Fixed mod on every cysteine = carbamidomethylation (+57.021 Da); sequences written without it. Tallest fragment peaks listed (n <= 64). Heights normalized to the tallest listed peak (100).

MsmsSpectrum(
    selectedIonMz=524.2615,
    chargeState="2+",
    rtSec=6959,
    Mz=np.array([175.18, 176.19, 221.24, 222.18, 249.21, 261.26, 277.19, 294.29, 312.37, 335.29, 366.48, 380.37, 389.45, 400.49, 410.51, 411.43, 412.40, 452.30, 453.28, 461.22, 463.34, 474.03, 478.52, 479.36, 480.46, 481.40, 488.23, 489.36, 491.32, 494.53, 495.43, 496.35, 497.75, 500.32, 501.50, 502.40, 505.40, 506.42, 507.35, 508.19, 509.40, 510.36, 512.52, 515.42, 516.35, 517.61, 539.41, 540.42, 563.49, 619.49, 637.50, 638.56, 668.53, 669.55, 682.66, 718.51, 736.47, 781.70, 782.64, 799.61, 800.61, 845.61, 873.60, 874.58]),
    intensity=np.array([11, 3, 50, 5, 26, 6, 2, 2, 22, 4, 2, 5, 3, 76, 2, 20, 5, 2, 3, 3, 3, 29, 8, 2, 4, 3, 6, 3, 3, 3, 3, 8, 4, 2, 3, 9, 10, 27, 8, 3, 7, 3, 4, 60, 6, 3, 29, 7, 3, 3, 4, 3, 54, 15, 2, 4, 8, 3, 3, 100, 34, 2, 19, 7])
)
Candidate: TFMEQVHR
Conf.: 90%
Modifications: none; Chemical formula: C45H70N14O13S; Calculated monoisotopic mass: 1046.4967 Da; Matched intensity: 78%; Cleavages seen: 7 of 7; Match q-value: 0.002; Source protein: Adipocyte enhancer-binding protein 1 (AEBP1, Q8IUX7); Taxon: Homo sapiens; Measured neutral mass: 1046.508 Da
Ions assigned: y6 (799.61) | y6 2+ (400.49) | precursor-H2O 2+ (515.42) | y5 (668.53) | a2 (221.24) | y6 iso1 (800.61) | y4 (539.41) | y7 2+ (474.03) | b2 (249.21) | y2 (312.37) | y3 (411.43) | b7 (873.60) | y5 iso1 (669.55) | y1 (175.18) | b6 (736.47) | b7 iso1 (874.58) | y4 iso1 (540.42) | b4 (509.40) | b3 (380.37) | y3 iso1 (412.40) | b5 (637.50) | b6-H2O (718.51) | b4 iso1 (510.36) | b5-H2O (619.49) | b4-H2O (491.32) | a7 (845.61) | y2-H2O (294.29)

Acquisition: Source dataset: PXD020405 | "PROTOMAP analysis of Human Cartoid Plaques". Source species: Homo sapiens. Conditions of this sample: material: carotid atherosclerotic plaque tissue; clinical group: carotid atherosclerosis; method: SDS-PAGE in-gel tryptic digest, label-free LC-MS/MS; fraction: gel band 2. The sample was digested using trypsin. The method of fragmentation was CID. Fragment masses are of low resolution, good to about 0.5 m/z.